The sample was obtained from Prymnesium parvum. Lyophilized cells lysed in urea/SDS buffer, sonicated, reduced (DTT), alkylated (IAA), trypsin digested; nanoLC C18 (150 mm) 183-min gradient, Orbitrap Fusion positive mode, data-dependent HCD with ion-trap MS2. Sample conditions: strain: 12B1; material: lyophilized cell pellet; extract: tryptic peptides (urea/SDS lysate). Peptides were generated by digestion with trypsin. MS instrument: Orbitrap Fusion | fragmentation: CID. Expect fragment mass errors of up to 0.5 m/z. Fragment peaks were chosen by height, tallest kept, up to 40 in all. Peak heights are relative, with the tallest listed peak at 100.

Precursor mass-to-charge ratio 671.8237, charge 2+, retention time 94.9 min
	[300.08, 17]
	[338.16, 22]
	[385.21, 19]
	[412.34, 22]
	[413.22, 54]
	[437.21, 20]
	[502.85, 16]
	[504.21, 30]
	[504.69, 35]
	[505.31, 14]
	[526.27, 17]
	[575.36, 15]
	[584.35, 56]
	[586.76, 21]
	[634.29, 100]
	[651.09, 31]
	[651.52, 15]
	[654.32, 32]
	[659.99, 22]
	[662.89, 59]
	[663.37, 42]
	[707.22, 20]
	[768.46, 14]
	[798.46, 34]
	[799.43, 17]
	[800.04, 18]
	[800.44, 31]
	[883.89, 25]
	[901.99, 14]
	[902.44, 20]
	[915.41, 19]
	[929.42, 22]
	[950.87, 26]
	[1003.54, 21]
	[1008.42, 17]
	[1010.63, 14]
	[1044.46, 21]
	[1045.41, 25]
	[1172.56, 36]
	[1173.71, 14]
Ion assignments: y2 338.16, y3 437.21, y6 798.46, y7 929.42, y8 1044.46, y10 1172.56, y10++ 586.76, y5-NH3 634.29, p-H2O++ 662.89, y6 isotope 799.43, y10 isotope 1173.71
Candidates, best first:
#1 AVGADMFDVVYR (99%)
Modifications: none; Formula: C60H91N15O18S; Calculated monoisotopic mass: 1341.6387 Da; Mass error: -4.4 ppm; Share of listed intensity explained: 34%; Bond coverage: 6 of 11; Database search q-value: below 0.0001; Source protein: Oxidoreductase FAD/NAD(P)-binding domain-containing protein (AB1Y20_013074, A0AB34IMJ9); Position in protein: 88-99; Protein's organism: Prymnesium parvum; Residues the ladder does not order: A1-V2, G3-A4, F7-V9, Y11-R12